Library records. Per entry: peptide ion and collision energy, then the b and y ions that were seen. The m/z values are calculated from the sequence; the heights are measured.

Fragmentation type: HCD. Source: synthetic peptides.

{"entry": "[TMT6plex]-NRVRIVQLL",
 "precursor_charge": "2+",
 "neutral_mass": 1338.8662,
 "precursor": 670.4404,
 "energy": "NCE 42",
 "mz": [132.1019, 245.1860, 344.2131, 378.2455, 420.7869, 434.7876, 484.3218, 500.3142, 548.3511, 599.3827, 604.8931, 741.4981, 840.5665, 967.6362],
 "intensity": [791, 375, 416, 874, 500, 166, 999, 416, 958, 333, 500, 250, 500, 208],
 "ion": ["y1", "y2", "b1", "b4 2+", "y7 2+", "b5 2+", "b6 2+", "b2", "b7 2+", "b3", "b8 2+", "y6", "y7", "b6"]}

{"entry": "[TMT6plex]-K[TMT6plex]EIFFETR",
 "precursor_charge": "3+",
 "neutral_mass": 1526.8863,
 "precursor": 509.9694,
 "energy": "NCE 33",
 "mz": [175.1190, 276.1666, 294.2177, 358.7390, 415.2810, 488.8152, 552.2776, 562.3494, 626.8707, 677.3946, 699.3461, 812.4301, 829.5547, 941.4727],
 "intensity": [140, 779, 40, 210, 140, 220, 30, 210, 999, 100, 80, 50, 10, 20],
 "ion": ["y1", "y2", "b1 2+", "b2 2+", "b3 2+", "b4 2+", "y4", "b5 2+", "b6 2+", "b7 2+", "y5", "y6", "b3", "y7"]}

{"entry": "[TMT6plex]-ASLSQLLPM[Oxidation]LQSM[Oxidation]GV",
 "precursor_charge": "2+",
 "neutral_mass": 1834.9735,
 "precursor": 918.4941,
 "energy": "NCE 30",
 "mz": [301.2073, 322.1431, 388.2393, 409.1751, 501.3234, 537.2337, 588.3555, 650.3178, 716.4140, 829.4981, 894.4059, 942.5822, 1007.4900, 1039.6349, 1186.6703, 1299.7544, 1427.8130],
 "intensity": [30, 70, 30, 90, 60, 30, 50, 30, 200, 529, 240, 999, 20, 20, 30, 30, 30],
 "ion": ["b1", "y3", "b2", "y4", "b3", "y5", "b4", "y6", "b5", "b6", "y8", "b7", "y9", "b8", "b9", "b10", "b11"]}

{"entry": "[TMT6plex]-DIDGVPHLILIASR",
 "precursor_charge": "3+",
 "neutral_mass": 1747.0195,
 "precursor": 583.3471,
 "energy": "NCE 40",
 "mz": [175.1190, 262.1510, 333.1881, 345.1971, 446.2722, 458.2812, 461.7953, 482.2585, 538.8005, 559.3562, 573.3082, 630.3297, 672.4403, 702.4221, 729.3980, 785.5244, 922.5833, 1019.6360],
 "intensity": [140, 40, 80, 130, 130, 80, 120, 240, 40, 300, 280, 859, 609, 130, 999, 559, 120, 110],
 "ion": ["y1", "y2", "y3", "b1", "y4", "b2", "y8 2+", "b7 2+", "b8 2+", "y5", "b3", "b4", "y6", "y13 2+", "b5", "y7", "y8", "y9"]}

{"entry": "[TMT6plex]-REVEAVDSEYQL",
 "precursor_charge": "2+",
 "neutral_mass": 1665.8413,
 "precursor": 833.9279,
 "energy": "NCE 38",
 "mz": [132.1019, 260.1605, 386.2713, 457.2689, 514.7823, 558.2983, 622.8196, 704.3513, 743.4249, 768.3806, 814.4620, 913.5305, 1028.5574, 1115.5895, 1244.6320, 1407.6953],
 "intensity": [40, 80, 60, 120, 999, 280, 749, 160, 160, 120, 120, 60, 340, 60, 330, 60],
 "ion": ["y1", "y2", "b1", "b6 2+", "b7 2+", "b8 2+", "b9 2+", "b10 2+", "b4", "b11 2+", "b5", "b6", "b7", "b8", "b9", "b10"]}

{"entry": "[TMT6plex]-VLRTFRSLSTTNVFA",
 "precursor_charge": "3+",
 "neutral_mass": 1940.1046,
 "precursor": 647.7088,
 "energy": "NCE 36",
 "mz": [237.1234, 299.7155, 329.2386, 501.8241, 545.3401, 695.9221, 746.4459, 803.4673, 853.0015, 926.5358],
 "intensity": [280, 20, 10, 10, 10, 10, 60, 999, 180, 10],
 "ion": ["y2", "b3 2+", "b1", "b6 2+", "b7 2+", "b10 2+", "b11 2+", "b12 2+", "b13 2+", "b14 2+"]}

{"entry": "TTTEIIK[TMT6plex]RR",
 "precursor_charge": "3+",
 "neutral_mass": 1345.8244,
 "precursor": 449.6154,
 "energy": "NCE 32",
 "mz": [175.1190, 203.1026, 344.7426, 401.2846, 457.8267, 522.3480, 572.8718, 586.8636, 623.3956],
 "intensity": [260, 130, 30, 60, 210, 270, 999, 80, 300],
 "ion": ["y1", "b2", "y3 2+", "y4 2+", "y5 2+", "y6 2+", "y7 2+", "b8 2+", "y8 2+"]}

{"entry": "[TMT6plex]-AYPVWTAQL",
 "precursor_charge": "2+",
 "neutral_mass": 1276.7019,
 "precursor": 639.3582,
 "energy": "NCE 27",
 "mz": [132.1019, 260.1605, 301.2073, 331.1976, 432.2453, 464.2707, 618.3246, 660.3918, 846.4711, 947.5188, 1018.5559],
 "intensity": [30, 430, 40, 120, 60, 220, 40, 999, 509, 370, 460],
 "ion": ["y1", "y2", "b1", "y3", "y4", "b2", "y5", "b4", "b5", "b6", "b7"]}

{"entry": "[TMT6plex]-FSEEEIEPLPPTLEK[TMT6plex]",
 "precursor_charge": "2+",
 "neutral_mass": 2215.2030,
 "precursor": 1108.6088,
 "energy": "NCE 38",
 "mz": [376.2757, 377.2386, 464.2707, 505.3183, 593.3132, 618.4024, 719.4501, 722.3558, 816.5028, 851.3984, 913.5556, 964.4825, 1026.6396, 1093.5251, 1123.6924, 1190.5779, 1252.7350, 1303.6619],
 "intensity": [350, 190, 120, 170, 200, 130, 60, 250, 190, 669, 999, 270, 30, 350, 130, 100, 30, 110],
 "ion": ["y1", "b1", "b2", "y2", "b3", "y3", "y4", "b4", "y5", "b5", "y6", "b6", "y7", "b7", "y8", "b8", "y9", "b9"]}

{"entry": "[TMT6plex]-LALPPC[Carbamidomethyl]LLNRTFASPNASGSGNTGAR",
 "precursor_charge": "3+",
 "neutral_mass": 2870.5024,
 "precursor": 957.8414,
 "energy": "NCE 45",
 "mz": [175.1190, 246.1561, 303.1775, 343.2543, 404.2252, 414.2914, 518.2681, 527.3754, 575.2896, 624.4282, 662.3217, 719.3431, 806.3751, 877.4122, 881.5116, 892.5082, 939.4643, 991.4551, 994.5957, 998.0560, 1088.5079, 1124.5480, 1173.0743, 1175.5399, 1229.6165, 1246.5770, 1393.6455, 1494.6931],
 "intensity": [280, 20, 60, 779, 50, 999, 20, 599, 40, 20, 30, 60, 70, 60, 50, 20, 10, 40, 20, 10, 150, 20, 30, 80, 40, 50, 40, 40],
 "ion": ["y1", "y2", "y3", "b1", "y4", "b2", "y5", "b3", "y6", "b4", "y7", "y8", "y9", "y10", "b6", "b14 2+", "y19 2+", "y11", "b7", "b16 2+", "y12", "y22 2+", "y23 2+", "y13", "y24 2+", "y14", "y15", "y16"]}

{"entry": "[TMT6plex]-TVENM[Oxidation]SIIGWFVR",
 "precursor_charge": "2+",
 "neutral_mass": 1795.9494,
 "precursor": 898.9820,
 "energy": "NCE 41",
 "mz": [175.1190, 274.1874, 331.2179, 421.2558, 430.2863, 559.3289, 607.3351, 664.3566, 673.3718, 777.4406, 820.4072, 890.5247, 907.4393, 977.5567, 1020.5233, 1133.6074, 1190.6288, 1376.7081],
 "intensity": [879, 130, 999, 150, 480, 639, 110, 230, 420, 170, 40, 350, 100, 290, 40, 20, 30, 20],
 "ion": ["y1", "y2", "b1", "y3", "b2", "b3", "y4", "y5", "b4", "y6", "b5", "y7", "b6", "y8", "b7", "b8", "b9", "b10"]}

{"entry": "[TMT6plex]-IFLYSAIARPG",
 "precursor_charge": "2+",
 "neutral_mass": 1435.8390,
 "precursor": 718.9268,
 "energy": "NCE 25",
 "mz": [173.0921, 329.1932, 336.1954, 343.2543, 400.2303, 490.3227, 513.3143, 584.3515, 603.4067, 632.8844, 671.3835, 681.4108, 766.4701, 834.4468, 853.5021, 924.5392, 947.5309, 1094.5994, 1108.6604],
 "intensity": [160, 20, 130, 529, 50, 160, 20, 50, 170, 999, 120, 40, 90, 160, 40, 80, 110, 260, 40],
 "ion": ["y2", "y3", "y7 2+", "b1", "y4", "b2", "y5", "y6", "b3", "b9 2+", "y7", "b10 2+", "b4", "y8", "b5", "b6", "y9", "y10", "b8"]}

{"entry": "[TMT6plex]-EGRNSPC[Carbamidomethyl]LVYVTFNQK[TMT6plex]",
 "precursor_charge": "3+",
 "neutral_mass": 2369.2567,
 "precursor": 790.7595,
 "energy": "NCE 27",
 "mz": [376.2757, 618.3773, 621.8267, 703.3584, 752.8926, 765.4457, 803.4164, 866.4933],
 "intensity": [250, 500, 749, 749, 999, 500, 500, 500],
 "ion": ["y1", "y3", "b9 2+", "b10 2+", "b11 2+", "y4", "b12 2+", "y5"]}

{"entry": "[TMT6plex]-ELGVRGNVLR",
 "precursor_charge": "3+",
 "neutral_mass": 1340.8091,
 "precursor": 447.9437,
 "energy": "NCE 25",
 "mz": [175.1190, 492.3091, 527.8140, 529.3184, 584.3560],
 "intensity": [666, 333, 666, 333, 999],
 "ion": ["y1", "y9 2+", "b8 2+", "b3", "b9 2+"]}